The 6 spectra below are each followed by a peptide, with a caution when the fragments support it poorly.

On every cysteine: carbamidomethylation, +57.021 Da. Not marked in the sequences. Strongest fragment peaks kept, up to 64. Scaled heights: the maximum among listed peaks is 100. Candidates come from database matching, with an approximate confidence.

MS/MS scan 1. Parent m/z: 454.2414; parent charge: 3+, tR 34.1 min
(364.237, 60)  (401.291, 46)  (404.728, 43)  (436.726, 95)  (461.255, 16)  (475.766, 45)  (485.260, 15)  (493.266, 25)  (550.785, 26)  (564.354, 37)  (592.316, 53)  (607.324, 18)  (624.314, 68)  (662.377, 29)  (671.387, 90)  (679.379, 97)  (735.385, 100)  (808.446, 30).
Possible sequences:
  IFDLHGATLM[Oxidation]AR - 99%
Calculated monoisotopic mass: 1359.6969 Da
Cleavages seen: 6 of 11
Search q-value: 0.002
Marked peaks:
y8-64^2 404.728
y8^2 436.726
y9^2 493.266
y10^2 550.785
y11-64^2 592.316
y5 607.324
y11^2 624.314
y7-64 671.387
y7 735.385
y8-64 808.446

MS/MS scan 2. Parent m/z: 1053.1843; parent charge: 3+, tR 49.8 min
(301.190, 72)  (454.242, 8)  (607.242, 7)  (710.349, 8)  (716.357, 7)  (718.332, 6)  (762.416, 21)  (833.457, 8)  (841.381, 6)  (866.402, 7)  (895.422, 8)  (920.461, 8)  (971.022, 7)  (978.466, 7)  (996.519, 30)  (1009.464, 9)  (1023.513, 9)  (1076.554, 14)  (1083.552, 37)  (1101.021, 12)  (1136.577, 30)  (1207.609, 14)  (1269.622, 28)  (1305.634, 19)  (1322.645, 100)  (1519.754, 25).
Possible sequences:
  GPIENLFDHLADPVANNAWSYATNFVPGK - 90%
Calculated monoisotopic mass: 3156.5305 Da
Cleavages seen: 10 of 28
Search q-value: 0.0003
Marked peaks:
y3 301.190
b13^2 710.349
y7 762.416
y8 833.457
y9 996.519
y10 1083.552
b10 1136.577
b11 1207.609
y11 1269.622
b12-17 1305.634
b12 1322.645

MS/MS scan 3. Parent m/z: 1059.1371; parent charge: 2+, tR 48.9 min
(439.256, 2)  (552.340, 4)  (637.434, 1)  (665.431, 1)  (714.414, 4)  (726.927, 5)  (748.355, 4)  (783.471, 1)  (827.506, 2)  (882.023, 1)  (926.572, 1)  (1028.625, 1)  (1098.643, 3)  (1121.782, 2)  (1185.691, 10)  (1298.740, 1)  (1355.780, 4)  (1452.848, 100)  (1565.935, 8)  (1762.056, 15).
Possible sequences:
  ELLPVLPGISATVLPEILSR - 90%
Calculated monoisotopic mass: 2116.2507 Da
Cleavages seen: 8 of 19
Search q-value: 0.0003
Marked peaks:
internal VLPE 439.256
b5 552.340
a6 637.434
b6 665.431
y6 714.414
y14^2 726.927
y15^2 783.471
y7 827.506
y8 926.572
y11 1185.691
y13 1355.780
y14 1452.848
y15 1565.935
y17 1762.056

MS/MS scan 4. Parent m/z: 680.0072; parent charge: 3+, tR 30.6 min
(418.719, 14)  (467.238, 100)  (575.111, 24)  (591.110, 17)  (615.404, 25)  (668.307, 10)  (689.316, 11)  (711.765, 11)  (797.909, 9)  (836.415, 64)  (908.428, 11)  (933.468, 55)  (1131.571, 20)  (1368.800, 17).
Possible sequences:
  LSSSSSSSLAPTPPSSSTTTR - 60%
  none of these - 40%
Marked peaks:
y9^2 467.238
b9 836.415
y9 933.468
y11 1131.571

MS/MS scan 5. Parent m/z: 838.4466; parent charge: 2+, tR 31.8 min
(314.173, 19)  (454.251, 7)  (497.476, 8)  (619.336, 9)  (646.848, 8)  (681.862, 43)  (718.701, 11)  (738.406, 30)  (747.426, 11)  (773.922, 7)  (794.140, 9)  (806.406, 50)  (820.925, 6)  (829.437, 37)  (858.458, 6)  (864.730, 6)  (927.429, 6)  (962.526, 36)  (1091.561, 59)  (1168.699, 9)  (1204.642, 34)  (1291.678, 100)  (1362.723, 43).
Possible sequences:
  EALASLESQKEETIK - 99%
Calculated monoisotopic mass: 1674.8676 Da
Cleavages seen: 9 of 14
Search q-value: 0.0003
Marked peaks:
b3 314.173
y5 619.336
y12^2 681.862
y13^2 738.406
y6 747.426
y14^2 773.922
precursor-18^2 829.437
y7-17 858.458
y8 962.526
y9 1091.561
y10 1204.642
y11 1291.678
y12 1362.723

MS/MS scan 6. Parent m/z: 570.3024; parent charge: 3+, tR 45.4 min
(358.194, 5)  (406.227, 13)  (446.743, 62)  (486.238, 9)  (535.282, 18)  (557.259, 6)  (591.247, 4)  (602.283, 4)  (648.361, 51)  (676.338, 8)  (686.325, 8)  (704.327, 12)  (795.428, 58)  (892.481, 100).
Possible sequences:
  AFADELGIPFLETSAK - 90%
Calculated monoisotopic mass: 1707.8720 Da
Cleavages seen: 5 of 15
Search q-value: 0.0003
Marked peaks:
y4 406.227
y8^2 446.743
y6 648.361
b7-18 686.325
b7 704.327
y7 795.428
y8 892.481

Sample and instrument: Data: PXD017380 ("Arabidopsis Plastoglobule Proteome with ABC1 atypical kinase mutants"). The sample analysed here came from Arabidopsis thaliana. Thylakoids pelleted from leaf homogenate; plastoglobules released by sonication and floated on sucrose, lyophilized; SDS-PAGE, lanes cut into 7 or 9 slices, in-gel trypsin digestion; label-free nano-LC-MS/MS on Q Exactive. enzyme=trypsin. Instrument | Q Exactive.